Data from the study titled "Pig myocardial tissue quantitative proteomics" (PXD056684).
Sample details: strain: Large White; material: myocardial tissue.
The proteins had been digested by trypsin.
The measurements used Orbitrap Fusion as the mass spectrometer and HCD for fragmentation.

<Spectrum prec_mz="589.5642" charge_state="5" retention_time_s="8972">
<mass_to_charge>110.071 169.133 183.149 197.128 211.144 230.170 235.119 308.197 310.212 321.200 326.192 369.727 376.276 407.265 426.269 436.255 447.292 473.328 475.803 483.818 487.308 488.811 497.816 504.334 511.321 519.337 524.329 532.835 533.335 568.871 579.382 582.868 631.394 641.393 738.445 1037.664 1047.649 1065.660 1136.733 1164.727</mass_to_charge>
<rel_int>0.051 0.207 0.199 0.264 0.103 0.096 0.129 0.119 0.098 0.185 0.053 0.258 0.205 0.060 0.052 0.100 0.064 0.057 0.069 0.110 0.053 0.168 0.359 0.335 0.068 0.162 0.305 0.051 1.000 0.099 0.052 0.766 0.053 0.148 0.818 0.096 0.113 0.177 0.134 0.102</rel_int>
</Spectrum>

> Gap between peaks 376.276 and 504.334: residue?
Peak-to-peak difference 128.058; matches glutamine (Q), residue mass 128.059.

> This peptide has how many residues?
The peptide has 23 residues.

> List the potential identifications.
- [TMT6plex]-RPIPISTAVPPIQSPLPVIPHQK[TMT6plex]	firm, 99%

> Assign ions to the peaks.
[(376.276, "y1"), (504.334, "y2"), (641.393, "y3"), (321.200, "y3++"), (738.445, "y4"), (369.727, "y4++"), (426.269, "y5++"), (475.803, "y6++"), (1047.649, "y7"), (524.329, "y7++"), (447.292, "b6++"), (497.816, "b7++"), (1065.660, "b8"), (533.335, "b8++"), (1164.727, "b9"), (582.868, "b9++"), (631.394, "b10++"), (487.308, "y2-NH3"), (579.382, "b3-NH3"), (488.811, "b7-H2O++"), (1037.664, "a8"), (1136.733, "a9"), (169.133, "int(VP-CO)"), (183.149, "int(PI-CO)"), (197.128, "int(VP)"), (211.144, "int(PI)"), (235.119, "int(PH)"), (308.197, "int(PIP)"), (310.212, "int(LPV)"), (407.265, "int(VPPI)"), (436.255, "int(PPIQ)"), (110.071, "Imm-H"), (230.170, "tag ion")]

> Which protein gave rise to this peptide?
LIM domain binding 3 (A0A8D1YGR1), residues 85 to 107 (not unique: other genes encoding it, 9).

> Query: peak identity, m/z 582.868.
The annotation at m/z 582.868 is b9++, which stands for the first 9 residues (RPIPISTAV), charge 2+.

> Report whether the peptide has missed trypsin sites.
Missed cleavages: none.

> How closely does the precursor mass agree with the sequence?
The calculated m/z is 589.5641, so the error is +0.2 ppm.